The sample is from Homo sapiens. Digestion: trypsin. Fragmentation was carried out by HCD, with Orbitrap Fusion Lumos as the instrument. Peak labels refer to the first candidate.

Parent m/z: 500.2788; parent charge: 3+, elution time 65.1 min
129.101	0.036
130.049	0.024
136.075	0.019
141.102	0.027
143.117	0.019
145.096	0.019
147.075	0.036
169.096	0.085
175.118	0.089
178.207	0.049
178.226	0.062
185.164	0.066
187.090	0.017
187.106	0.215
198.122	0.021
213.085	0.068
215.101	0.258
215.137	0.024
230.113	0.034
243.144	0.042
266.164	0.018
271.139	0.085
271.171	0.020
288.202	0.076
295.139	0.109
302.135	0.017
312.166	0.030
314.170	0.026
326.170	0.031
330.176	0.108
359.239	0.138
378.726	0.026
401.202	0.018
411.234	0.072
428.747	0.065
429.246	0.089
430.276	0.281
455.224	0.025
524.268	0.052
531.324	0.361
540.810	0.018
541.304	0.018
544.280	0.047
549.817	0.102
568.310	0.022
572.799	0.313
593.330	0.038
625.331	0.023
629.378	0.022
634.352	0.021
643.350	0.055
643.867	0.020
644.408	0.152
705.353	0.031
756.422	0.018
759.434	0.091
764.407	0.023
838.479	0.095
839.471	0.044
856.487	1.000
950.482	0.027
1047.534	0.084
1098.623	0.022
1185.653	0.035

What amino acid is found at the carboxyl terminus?
Arginine (R)

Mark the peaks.
175.118 → y1 +R
288.202 → y2 +L
359.239 → y3 +A
430.276 → y4 +A
531.324 → y5 +T
266.164 → y5 2+
644.408 → y6 +L
759.434 → y7 +D
856.487 → y8 +P
428.747 → y8 2+
1098.623 → y9 +K(+114.04)
549.817 → y9 2+
1185.653 → y10 +S
593.330 → y10 2+
215.101 → b2 +VD
314.170 → b3 +V
401.202 → b4 +S
838.479 → y8-H2O
540.810 → y9-H2O 2+
541.304 → y9-NH3 2+
634.352 → y11-NH3 2+
625.331 → b5-H2O
950.482 → b8-H2O
187.106 → a2
213.085 → PD internal
215.137 → LT internal
302.135 → DVS internal
312.166 → SK(+114.04)-H2O internal
326.170 → PDL internal
330.176 → SK(+114.04) internal
411.234 → VSK(+114.04)-H2O internal
429.246 → VSK(+114.04) internal
455.224 → K(+114.04)PD internal
568.310 → K(+114.04)PDL internal

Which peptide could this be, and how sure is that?
VDVSK(+114.04)PDLTAALR
P(correct): 0.99
Other contenders: -

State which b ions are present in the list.
b2, b3 and b4.

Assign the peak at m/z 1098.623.
m/z 1098.623, ion y9, the last 9 residues (KPDLTAALR), charge 1+.